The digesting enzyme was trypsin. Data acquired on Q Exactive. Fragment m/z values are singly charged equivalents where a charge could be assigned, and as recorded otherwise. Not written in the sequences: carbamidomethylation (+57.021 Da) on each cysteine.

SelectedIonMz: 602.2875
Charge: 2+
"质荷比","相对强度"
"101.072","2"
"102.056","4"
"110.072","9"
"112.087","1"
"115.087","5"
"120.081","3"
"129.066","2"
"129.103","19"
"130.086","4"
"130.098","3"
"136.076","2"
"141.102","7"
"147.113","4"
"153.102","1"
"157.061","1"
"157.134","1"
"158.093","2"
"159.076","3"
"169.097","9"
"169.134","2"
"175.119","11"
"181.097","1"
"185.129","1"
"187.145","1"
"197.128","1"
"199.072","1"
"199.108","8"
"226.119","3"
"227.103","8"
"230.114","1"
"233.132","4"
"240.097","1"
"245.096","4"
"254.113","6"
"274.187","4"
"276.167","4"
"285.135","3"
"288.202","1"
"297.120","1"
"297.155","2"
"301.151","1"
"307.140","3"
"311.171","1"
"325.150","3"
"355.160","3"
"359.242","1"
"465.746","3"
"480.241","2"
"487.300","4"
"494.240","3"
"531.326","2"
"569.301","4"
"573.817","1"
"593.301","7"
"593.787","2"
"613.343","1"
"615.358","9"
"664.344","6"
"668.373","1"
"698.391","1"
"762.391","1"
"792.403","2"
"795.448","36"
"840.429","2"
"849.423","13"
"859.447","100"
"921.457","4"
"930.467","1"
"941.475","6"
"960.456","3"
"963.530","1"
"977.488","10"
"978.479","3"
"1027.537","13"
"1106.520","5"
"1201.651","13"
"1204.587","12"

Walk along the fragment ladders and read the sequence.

From precursor m/z 602.2875 and charge 2+, the neutral mass comes to 1202.560 Da.

y ladder (C-terminus first), start = water + proton (19.018):
y1 175.119: +156.101 = R
y 494.240: +319.121 = a stretch of undetermined residues
y 593.301: +99.061 = V
y 664.344: +71.043 = A
y 792.403: +128.059 = Q
y 849.423: +57.020 = G
y 977.488: +128.065 = Q
y 1106.520: +129.032 = E
Remaining mass between the last y ion and MH+: 97.05 = P

We read the b series from the N-terminus, starting from a proton (1.007):
b2 227.103: +226.096 = a mass that would fit E + P
b3 355.160: +128.057 = Q

Reading, N- to C-terminus: PEQGQAV[319.121]R (unresolved stretches are given as masses).

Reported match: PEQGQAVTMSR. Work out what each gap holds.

- TMS: calculated 319.120, observed 319.121
Whole peptide: calculated 1202.571 Da, measured 1202.560.

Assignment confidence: probable, 90%
Labelled peaks: 101.072 [immonium Q], 102.056 [immonium E], 112.087 [immonium R-NH3], 158.093 [y1-NH3], 175.119 [y1], 199.108 [a2], 227.103 [b2], 297.155 [y5^2], 355.160 [b3], 480.241 [y9-H2O^2], 494.240 [y4], 593.301 [y5], 593.787 [p-NH3^2], 664.344 [y6], 792.403 [y7], 849.423 [y8], 960.456 [y9-NH3], 977.488 [y9], 1106.520 [y10]